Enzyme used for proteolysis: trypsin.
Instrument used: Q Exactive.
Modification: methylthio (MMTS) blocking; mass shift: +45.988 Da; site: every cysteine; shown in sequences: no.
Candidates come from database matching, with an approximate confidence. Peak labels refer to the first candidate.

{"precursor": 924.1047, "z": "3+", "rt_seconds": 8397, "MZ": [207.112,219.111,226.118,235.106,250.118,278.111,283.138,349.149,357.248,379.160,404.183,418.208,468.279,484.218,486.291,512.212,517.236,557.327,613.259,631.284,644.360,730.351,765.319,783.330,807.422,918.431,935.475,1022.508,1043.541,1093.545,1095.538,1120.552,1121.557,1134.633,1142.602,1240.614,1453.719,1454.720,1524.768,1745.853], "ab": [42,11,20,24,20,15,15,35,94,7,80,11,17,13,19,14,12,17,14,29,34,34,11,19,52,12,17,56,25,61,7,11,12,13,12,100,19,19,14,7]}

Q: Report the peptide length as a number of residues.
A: It has 25 residues.

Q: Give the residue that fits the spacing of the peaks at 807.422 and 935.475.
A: The gap comes to 128.053. The residue that fits is glutamine (Q), residue mass 128.059.

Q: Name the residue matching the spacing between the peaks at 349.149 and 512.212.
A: Difference 163.063, in line with tyrosine (Y) (residue mass 163.063).

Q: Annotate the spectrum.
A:
207.11 → a2
219.11 → int FA
226.12 → int PQ
235.11 → b2
250.12 → int NY-CO
278.11 → int NY
283.14 → int PQG
349.15 → b3
357.25 → y3
379.16 → int NYT
468.28 → y4-H2O
484.22 → a4
486.29 → y4
512.21 → b4
517.24 → int PQGYA
557.33 → y5
613.26 → b5
631.28 → int PQGYAN
644.36 → y6
783.33 → b7-H2O
807.42 → y7
918.43 → p-NH3^3
935.48 → y8
1022.51 → y9
1093.55 → y10
1240.61 → y11
1453.72 → y13
1454.72 → y13 M+1
1524.77 → y14

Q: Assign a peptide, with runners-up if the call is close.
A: SFNYTSTPQGYANVFASQYSAEPLK
Confidence: 0.99

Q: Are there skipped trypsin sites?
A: No missed sites.

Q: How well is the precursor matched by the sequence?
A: Against the calculated m/z of 924.1047, the error is 0.0 ppm.

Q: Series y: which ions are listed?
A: y3, y4, y5, y6, y7, y8, y9, y10, y11, y13 and y14.